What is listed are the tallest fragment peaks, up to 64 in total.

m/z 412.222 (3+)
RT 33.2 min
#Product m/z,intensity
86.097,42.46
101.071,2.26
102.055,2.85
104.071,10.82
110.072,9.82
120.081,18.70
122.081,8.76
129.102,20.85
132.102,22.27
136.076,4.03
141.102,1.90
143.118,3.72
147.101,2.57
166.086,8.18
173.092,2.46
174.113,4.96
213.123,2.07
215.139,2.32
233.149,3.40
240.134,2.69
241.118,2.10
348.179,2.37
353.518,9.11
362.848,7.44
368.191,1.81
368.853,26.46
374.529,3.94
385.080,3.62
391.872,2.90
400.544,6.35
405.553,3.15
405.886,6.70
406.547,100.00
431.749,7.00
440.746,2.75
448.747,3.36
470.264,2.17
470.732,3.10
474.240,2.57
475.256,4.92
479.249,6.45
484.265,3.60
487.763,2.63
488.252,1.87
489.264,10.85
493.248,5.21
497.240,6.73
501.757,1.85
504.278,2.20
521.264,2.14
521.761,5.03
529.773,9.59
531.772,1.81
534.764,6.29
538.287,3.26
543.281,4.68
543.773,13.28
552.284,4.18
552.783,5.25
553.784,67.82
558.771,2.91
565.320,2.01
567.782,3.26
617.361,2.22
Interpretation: KEDRGRPYTL
Confidence: firm, 99%
Modified residues: none
Formula: C53H87N17O17
Theoretical neutral mass: 1233.6466 Da
Share of listed intensity explained: 55%
Cleavages seen: 5 of 9
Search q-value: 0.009
Source protein: 28S rRNA (uridine-N(3))-methyltransferase (SPOUT1, Q5T280)
Location: 66-75
Protein's organism: Homo sapiens
Order taken from the database: R4-Y8
Peak annotations: 86.097 (imm L/I), 102.055 (imm E), 132.102 (y1), 136.076 (imm Y), 215.139 (y2-H2O), 233.149 (y2), 240.134 (b2-H2O), 241.118 (b2-NH3), 406.547 (precursor-NH3+++), 431.749 (y7++), 475.256 (y4-H2O), 489.264 (y8++), 493.248 (b8-NH3++), 501.757 (b8++), 543.281 (b9-H2O++), 543.773 (b9-NH3++), 552.284 (b9++), 552.783 (b9++ iso1), 553.784 (y9++)

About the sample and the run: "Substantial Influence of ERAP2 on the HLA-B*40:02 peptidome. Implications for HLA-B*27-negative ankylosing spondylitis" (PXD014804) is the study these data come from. The specimen is from Homo sapiens. Conditions of this sample: strain: HMy2.C1R transfected with HLA-B*40:02; material: B lymphoblastoid cells; extract: HLA class I-bound peptides (W6/32 immunoaffinity, acid elution). Proteolytic digestion was not part of the sample preparation. The mass spectrometer used was Q Exactive, with HCD as the fragmentation method.